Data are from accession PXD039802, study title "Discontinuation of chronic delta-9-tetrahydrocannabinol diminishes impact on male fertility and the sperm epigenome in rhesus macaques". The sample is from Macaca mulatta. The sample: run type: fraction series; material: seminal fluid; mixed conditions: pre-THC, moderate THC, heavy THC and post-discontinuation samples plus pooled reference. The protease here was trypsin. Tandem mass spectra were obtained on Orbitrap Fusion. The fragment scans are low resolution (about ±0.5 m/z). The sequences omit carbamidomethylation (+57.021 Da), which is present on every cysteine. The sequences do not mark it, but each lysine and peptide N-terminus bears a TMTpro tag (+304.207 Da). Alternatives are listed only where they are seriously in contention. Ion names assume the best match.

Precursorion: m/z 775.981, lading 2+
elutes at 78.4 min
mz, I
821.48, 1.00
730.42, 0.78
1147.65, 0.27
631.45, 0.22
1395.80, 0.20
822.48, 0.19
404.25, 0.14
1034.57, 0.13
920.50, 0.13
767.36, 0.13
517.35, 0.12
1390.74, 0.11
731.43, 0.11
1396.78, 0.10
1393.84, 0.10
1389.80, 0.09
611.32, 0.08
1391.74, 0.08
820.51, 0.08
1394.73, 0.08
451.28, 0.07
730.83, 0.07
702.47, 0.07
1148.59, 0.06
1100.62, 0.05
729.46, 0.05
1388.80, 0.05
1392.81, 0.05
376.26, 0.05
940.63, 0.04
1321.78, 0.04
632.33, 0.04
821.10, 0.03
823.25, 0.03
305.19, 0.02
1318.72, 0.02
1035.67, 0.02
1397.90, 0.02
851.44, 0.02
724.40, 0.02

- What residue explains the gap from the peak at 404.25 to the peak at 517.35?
  Peak-to-peak difference 113.10; matches leucine or isoleucine (L/I), residue mass 113.08.

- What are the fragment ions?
  y1 at 451.28; y2 at 611.32; y3 at 724.40; y4 at 821.48; y5 at 920.50; y6 at 1034.57; y7 at 1147.65; b1 at 404.25; b2 at 517.35; b3 at 631.45; b4 at 730.42; b6 at 940.63; b7 at 1100.62; a1 at 376.26; a4 at 702.47; b3 isotope at 632.33; y4 isotope at 822.48; y6 isotope at 1035.67; y7 isotope at 1148.59

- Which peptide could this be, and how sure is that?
  VLNVPLCK
Confidence: 0.99
Other candidates: -